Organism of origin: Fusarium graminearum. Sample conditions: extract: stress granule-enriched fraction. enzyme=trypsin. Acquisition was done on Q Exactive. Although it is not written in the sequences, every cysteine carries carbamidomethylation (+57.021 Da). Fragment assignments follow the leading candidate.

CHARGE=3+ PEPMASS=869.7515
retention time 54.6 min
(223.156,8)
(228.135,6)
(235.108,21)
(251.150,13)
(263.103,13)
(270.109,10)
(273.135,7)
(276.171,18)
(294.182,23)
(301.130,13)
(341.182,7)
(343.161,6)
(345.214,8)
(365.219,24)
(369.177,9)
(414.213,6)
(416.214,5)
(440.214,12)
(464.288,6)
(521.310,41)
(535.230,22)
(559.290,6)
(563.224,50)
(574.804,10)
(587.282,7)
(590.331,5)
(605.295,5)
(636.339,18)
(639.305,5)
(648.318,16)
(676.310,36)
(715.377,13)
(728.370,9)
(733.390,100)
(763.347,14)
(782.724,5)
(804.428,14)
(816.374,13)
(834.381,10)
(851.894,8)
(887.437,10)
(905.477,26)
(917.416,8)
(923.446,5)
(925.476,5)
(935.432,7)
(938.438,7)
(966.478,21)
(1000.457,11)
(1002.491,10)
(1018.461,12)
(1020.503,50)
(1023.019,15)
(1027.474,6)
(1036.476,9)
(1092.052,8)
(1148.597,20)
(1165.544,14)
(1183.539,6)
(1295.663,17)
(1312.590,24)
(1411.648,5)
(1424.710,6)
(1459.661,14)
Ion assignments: 223.156 HL-CO internal, 228.135 GVA internal, 235.108 a2, 251.150 HL internal, 263.103 b2, 270.109 PN[Deamidated]G internal, 273.135 YH-CO internal, 276.171 y2-H2O, 294.182 y2, 301.130 YH internal, 343.161 N[Deamidated]GVA internal, 365.219 y3, 369.177 PN[Deamidated]GV internal, 414.213 YHL internal, 416.214 KDTA internal, 440.214 PN[Deamidated]GVA internal, 464.288 y4, 521.310 y5, 535.230 a4, 563.224 b4, 574.804 y11++, 587.282 PN[Deamidated]GVAF internal, 636.339 y6, 648.318 a5, 676.310 b5, 733.390 y7, 763.347 b6, 804.428 y8, 816.374 b7-H2O, 834.381 b7, 851.894 b14++, 887.437 y16++, 905.477 y9, 917.416 b8-H2O, 935.432 b8, 966.478 y18++, 1002.491 y10-H2O, 1018.461 b9-H2O, 1020.503 y10, 1023.019 y19++, 1036.476 b9, 1148.597 y11, 1165.544 b10-H2O, 1183.539 b10, 1295.663 y12, 1312.590 b11, 1424.710 y13, 1459.661 b12
Top hit: DFYHLSATTFEFKDTAPN[Deamidated]GVAFK - confident
Mods: deamidation on N18 | Calculated monoisotopic mass: 2606.2329 Da | Bonds covered: 19 of 22 | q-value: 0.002 | Precursor neutral mass: 2606.233 Da